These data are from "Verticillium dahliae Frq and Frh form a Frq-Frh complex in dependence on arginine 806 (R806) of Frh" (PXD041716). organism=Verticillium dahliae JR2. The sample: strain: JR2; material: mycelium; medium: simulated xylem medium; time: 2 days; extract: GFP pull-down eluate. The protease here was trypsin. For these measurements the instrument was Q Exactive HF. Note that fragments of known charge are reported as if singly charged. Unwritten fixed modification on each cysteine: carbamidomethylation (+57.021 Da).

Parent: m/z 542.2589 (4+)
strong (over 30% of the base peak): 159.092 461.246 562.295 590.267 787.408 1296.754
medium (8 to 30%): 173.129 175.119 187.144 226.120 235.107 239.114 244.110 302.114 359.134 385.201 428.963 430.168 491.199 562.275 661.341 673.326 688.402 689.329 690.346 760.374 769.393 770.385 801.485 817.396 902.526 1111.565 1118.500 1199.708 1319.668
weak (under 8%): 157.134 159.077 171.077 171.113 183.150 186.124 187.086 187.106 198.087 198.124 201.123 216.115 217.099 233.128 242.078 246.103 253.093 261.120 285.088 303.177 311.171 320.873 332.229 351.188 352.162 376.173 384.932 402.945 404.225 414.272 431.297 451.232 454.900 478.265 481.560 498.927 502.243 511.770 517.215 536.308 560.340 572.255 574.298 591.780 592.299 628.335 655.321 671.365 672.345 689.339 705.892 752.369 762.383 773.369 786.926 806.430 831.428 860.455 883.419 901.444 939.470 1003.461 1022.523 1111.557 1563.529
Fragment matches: 175.119 is y1, 303.177 is y3, 404.225 is y4, 461.246 is y5, 562.295 is y6, 690.346 is y7, 787.408 is y8, 901.444 is y9, 451.232 is y9++, 239.114 is b2, 376.173 is b3, 491.199 is b4, 246.103 is b4++, 590.267 is b5, 689.339 is b6, 760.374 is b7, 817.396 is b8, 502.243 is b9++, 1118.500 is b10, 672.345 is y7-H2O, 673.326 is y7-NH3, 769.393 is y8-H2O, 770.385 is y8-NH3, 385.201 is y8-H2O++, 572.255 is b5-H2O, 562.275 is a5, 661.341 is a6, 159.077 is TG internal, 171.113 is VA internal, 198.124 is PQ-CO internal, 216.115 is GW-CO internal, 226.120 is PQ internal, 244.110 is GW internal, 253.093 is HD internal, 302.114 is WD internal, 352.162 is HDV internal, 359.134 is GWD internal, 159.092 is Imm-W
Shortlist:
* THHDVVAGWDFNPQTGTGAR 99%
Modified residues: none
Elemental formula: C94H136N30O30
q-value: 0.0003
Protein match: Orotidine 5'-phosphate decarboxylase (BJF96_g406, A0A2J8CIQ9)
Residues: 65-84
Species: Verticillium dahliae
Neutral mass: 2165.006 Da